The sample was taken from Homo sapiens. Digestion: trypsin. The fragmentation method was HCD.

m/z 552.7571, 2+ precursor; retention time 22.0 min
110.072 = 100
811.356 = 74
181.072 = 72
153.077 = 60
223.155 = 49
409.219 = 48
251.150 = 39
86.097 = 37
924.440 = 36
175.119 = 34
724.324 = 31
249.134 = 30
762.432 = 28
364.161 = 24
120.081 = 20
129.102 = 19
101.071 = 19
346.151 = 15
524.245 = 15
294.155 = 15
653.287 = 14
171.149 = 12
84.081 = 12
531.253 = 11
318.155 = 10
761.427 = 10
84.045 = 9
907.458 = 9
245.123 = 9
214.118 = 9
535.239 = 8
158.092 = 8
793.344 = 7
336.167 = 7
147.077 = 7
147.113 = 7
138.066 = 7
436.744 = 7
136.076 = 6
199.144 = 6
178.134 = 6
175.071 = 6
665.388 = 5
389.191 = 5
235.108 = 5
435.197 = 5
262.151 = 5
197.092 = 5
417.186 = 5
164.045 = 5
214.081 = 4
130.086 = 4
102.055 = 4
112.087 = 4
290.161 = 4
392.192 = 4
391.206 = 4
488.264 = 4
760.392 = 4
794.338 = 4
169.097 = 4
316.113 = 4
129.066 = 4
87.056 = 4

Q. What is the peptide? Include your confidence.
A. {"[Carbamyl]-HLSAEDFSR": "99%"}

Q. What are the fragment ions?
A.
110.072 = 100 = immonium H
811.356 = 74 = y(7)
181.072 = 72 = b(1)
153.077 = 60 = a(1)
223.155 = 49 = none
409.219 = 48 = y(3)
251.150 = 39 = none
86.097 = 37 = immonium L/I
924.440 = 36 = y(8)
175.119 = 34 = y(1)
724.324 = 31 = y(6)
249.134 = 30 = none
762.432 = 28 = none
364.161 = 24 = none
120.081 = 20 = immonium F
129.102 = 19 = none
101.071 = 19 = none
346.151 = 15 = none
524.245 = 15 = y(4)
294.155 = 15 = b(2)
653.287 = 14 = y(5)
171.149 = 12 = none
84.081 = 12 = none
531.253 = 11 = none
318.155 = 10 = none
761.427 = 10 = none
84.045 = 9 = immonium E-H2O
907.458 = 9 = none
245.123 = 9 = y(2)-NH3
214.118 = 9 = none
535.239 = 8 = none
158.092 = 8 = y(1)-NH3
793.344 = 7 = y(7)-H2O
336.167 = 7 = none
147.077 = 7 = none
147.113 = 7 = none
138.066 = 7 = none
436.744 = 7 = none
136.076 = 6 = none
199.144 = 6 = none
178.134 = 6 = none
175.071 = 6 = none
665.388 = 5 = none
389.191 = 5 = none
235.108 = 5 = int FS
435.197 = 5 = none
262.151 = 5 = y(2)
197.092 = 5 = none
417.186 = 5 = none
164.045 = 5 = none
214.081 = 4 = none
130.086 = 4 = none
102.055 = 4 = immonium E
112.087 = 4 = immonium R-NH3
290.161 = 4 = none
392.192 = 4 = y(3)-NH3
391.206 = 4 = y(3)-H2O
488.264 = 4 = none
760.392 = 4 = none
794.338 = 4 = y(7)-NH3
169.097 = 4 = none
316.113 = 4 = int AED
129.066 = 4 = none
87.056 = 4 = none

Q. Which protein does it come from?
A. Dematin (DMTN, Q08495), residues 370 to 378.

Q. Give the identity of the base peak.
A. At m/z 110.072 the ion is immonium H, which denotes the immonium ion of histidine.

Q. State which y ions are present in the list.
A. y1, y2, y3, y4, y5, y6, y7 and y8.